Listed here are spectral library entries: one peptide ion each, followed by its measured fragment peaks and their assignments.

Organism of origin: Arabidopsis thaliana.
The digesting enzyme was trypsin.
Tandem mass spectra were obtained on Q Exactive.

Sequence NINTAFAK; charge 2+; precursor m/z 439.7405
mass=141.101, height=115
mass=143.103, height=50
mass=147.113, height=133 y1+
mass=155.118, height=167
mass=157.097, height=36
mass=159.102, height=31
mass=161.092, height=61
mass=170.060, height=24
mass=175.119, height=103
mass=180.101, height=30
mass=183.113, height=139
mass=185.092, height=39
mass=189.087, height=33
mass=191.118, height=39 internal AF-CO
mass=198.086, height=32 internal NT-H2O
mass=200.139, height=926 a2+
mass=203.103, height=37
mass=204.135, height=24
mass=216.098, height=219 internal NT
mass=218.150, height=129 y2+
mass=219.113, height=34 internal AF
mass=221.129, height=178
mass=228.134, height=94 b2+
mass=229.641, height=52
mass=249.122, height=30
mass=259.139, height=30
mass=260.196, height=65
mass=269.125, height=51 internal NTA-H2O
mass=287.135, height=91 internal NTA
mass=288.203, height=31
mass=339.166, height=39
mass=343.130, height=32
mass=361.218, height=35
mass=365.217, height=250 y3+
mass=371.210, height=35
mass=375.225, height=27
mass=387.709, height=43
mass=395.693, height=67
mass=409.220, height=31
mass=410.204, height=49
mass=413.704, height=40
mass=417.173, height=29
mass=422.715, height=75
mass=430.744, height=25
mass=434.203, height=121 internal NTAF
mass=436.257, height=108 y4+
mass=448.255, height=74
mass=458.272, height=262
mass=488.306, height=24
mass=531.288, height=40
mass=537.301, height=171 y5+
mass=578.294, height=36
mass=589.356, height=59
mass=602.329, height=38
mass=609.344, height=34
mass=616.383, height=31
mass=633.334, height=67 y6-H2O+
mass=634.318, height=171 y6-NH3+
mass=651.345, height=999 y6+
mass=658.350, height=82
mass=661.327, height=49 b6+
mass=690.401, height=126
mass=715.336, height=30 b7-NH3+
mass=774.413, height=521
Estimated probability: 99%

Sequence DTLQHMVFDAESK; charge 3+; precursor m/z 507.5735
mass=141.091, height=174
mass=144.064, height=237
mass=147.106, height=227
mass=159.086, height=143
mass=160.078, height=64
mass=175.118, height=115
mass=185.164, height=61
mass=187.144, height=65
mass=189.086, height=273 a2+
mass=197.128, height=58
mass=199.180, height=481
mass=201.123, height=277
mass=215.138, height=69
mass=217.081, height=102 b2+
mass=227.174, height=155
mass=229.117, height=99
mass=234.143, height=285 y2+
mass=239.067, height=439
mass=242.149, height=70
mass=243.134, height=77
mass=244.163, height=65
mass=246.140, height=142
mass=249.097, height=81
mass=277.119, height=60
mass=297.189, height=684
mass=329.188, height=61
mass=342.198, height=95
mass=345.224, height=206
mass=366.174, height=54
mass=379.206, height=98 internal LQH
mass=380.135, height=54
mass=414.273, height=64
mass=428.263, height=85
mass=434.223, height=181 y4+
mass=469.190, height=55
mass=491.223, height=999
mass=498.778, height=256
mass=510.249, height=89 internal LQHM
mass=515.325, height=76
mass=532.244, height=251 y9++
mass=549.251, height=207 y5+
mass=557.304, height=174
mass=566.340, height=53
mass=570.295, height=76
mass=573.321, height=55
mass=587.270, height=121 y10-H2O++
mass=587.764, height=156 y10-NH3++
mass=595.284, height=114 b5+
mass=618.335, height=604
mass=625.365, height=107
mass=639.187, height=57
mass=652.820, height=229 y11++
mass=673.394, height=210
mass=696.314, height=418 y6+
mass=717.302, height=266
mass=726.321, height=138 b6+
mass=738.452, height=74
mass=788.431, height=976
mass=795.383, height=249 y7+
mass=825.389, height=95 b7+
mass=884.514, height=136
mass=901.506, height=219
mass=926.427, height=176 y8+
mass=1063.484, height=149 y9+
Estimated probability: 99%